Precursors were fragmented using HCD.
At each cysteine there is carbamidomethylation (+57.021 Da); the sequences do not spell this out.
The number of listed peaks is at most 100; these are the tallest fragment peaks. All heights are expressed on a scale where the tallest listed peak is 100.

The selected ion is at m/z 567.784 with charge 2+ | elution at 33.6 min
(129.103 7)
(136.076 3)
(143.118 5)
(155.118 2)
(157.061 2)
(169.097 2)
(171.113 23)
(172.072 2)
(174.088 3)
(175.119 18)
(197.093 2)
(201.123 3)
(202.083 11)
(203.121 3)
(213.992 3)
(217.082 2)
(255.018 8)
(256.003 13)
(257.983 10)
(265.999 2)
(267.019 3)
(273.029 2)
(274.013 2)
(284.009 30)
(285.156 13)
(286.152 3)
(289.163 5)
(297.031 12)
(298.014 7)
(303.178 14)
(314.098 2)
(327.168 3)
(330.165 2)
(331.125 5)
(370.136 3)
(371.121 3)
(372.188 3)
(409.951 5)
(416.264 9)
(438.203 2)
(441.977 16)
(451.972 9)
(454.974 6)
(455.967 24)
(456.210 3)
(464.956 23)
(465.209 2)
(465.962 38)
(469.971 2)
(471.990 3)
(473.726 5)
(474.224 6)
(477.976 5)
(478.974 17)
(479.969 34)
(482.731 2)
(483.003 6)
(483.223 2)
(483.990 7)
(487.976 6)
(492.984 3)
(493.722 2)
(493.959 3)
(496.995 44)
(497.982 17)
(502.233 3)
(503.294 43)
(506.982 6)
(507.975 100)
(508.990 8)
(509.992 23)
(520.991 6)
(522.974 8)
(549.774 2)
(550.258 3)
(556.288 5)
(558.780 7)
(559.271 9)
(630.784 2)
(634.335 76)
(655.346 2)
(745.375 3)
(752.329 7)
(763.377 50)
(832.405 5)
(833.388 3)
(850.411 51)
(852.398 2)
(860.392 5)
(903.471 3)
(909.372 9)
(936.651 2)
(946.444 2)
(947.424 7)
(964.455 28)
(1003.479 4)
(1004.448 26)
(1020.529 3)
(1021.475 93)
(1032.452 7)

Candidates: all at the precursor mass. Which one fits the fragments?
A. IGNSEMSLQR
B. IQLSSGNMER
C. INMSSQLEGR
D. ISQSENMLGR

Choice A, IGNSEMSLQR. The matched b and y ions number 13 for A, 2 for B, 2 for C and 3 for D.

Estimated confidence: almost certain
Assigned peaks:
a2+	143.118
b2+	171.113
internal-GN	172.072
internal-NS-CO	174.088
y1+	175.119
internal-SL	201.123
internal-NS	202.083
internal-SE	217.082
b3+	285.156
y2-NH3+	286.152
y2+	303.178
internal-NSE	331.125
b4+	372.188
y3+	416.264
y8-H2O++	473.726
y8-H2O++ M+1	474.224
y8++	482.731
b5-H2O+	483.223
y9-H2O++	502.233
y4+	503.294
precursor-H2O++	558.780
precursor-NH3++	559.271
y5+	634.335
y6-H2O+	745.375
y6+	763.377
y7-H2O+	832.405
y7-NH3+	833.388
y7+	850.411
y8-H2O+	946.444
y8-NH3+	947.424
y8+	964.455
y9-NH3+	1004.448
y9+	1021.475